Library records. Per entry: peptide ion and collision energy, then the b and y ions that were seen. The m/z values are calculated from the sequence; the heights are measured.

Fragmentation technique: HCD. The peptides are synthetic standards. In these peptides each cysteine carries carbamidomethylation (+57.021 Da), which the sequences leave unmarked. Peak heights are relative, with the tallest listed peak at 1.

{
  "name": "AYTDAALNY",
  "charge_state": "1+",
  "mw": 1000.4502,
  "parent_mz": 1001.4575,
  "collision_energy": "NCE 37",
  "m_z": [182.081,235.108,296.124,336.155,451.182,522.219,593.257],
  "ab": [0.18,1.00,0.32,0.30,0.48,0.52,0.13],
  "ion": ["y1","b2","y2","b3","b4","b5","b6"]
}

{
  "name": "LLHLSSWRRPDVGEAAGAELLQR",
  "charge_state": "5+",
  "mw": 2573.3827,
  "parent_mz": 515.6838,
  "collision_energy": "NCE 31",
  "m_z": [175.119,208.634,227.175,265.176,303.178,364.234,416.262,529.346,549.630,573.309,575.336,596.988,615.995,658.388,681.375,729.425,786.447,823.942,859.460,894.979,923.490,959.008,1023.529],
  "ab": [0.23,0.07,0.08,0.07,0.48,0.09,1.00,0.63,0.16,0.39,0.02,0.21,0.41,0.25,0.10,0.03,0.06,0.23,0.40,0.09,0.77,0.29,0.10],
  "ion": ["y1","y3^2+","b2","y4^2+","y2","b3","y3","y4","b14^3+","b15^3+","b9^2+","b16^3+","b17^3+","y5","b11^2+","y6","y7","b14^2+","b15^2+","b16^2+","b17^2+","b18^2+","b19^2+"]
}

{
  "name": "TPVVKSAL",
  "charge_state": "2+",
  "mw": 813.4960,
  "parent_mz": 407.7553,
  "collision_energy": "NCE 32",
  "m_z": [132.102,199.108,203.139,290.171,298.176,306.689,308.705,342.208,357.231,397.245,418.266,517.334,525.340,612.372,616.403,683.409,713.456],
  "ab": [0.20,0.18,0.05,0.04,0.10,0.01,0.01,0.01,1.00,0.04,0.48,0.72,0.01,0.01,0.39,0.01,0.07],
  "ion": ["y1","b2","y2","y3","b3","b6^2+","y6^2+","b7^2+","y7^2+","b4","y4","y5","b5","b6","y6","b7","y7"]
}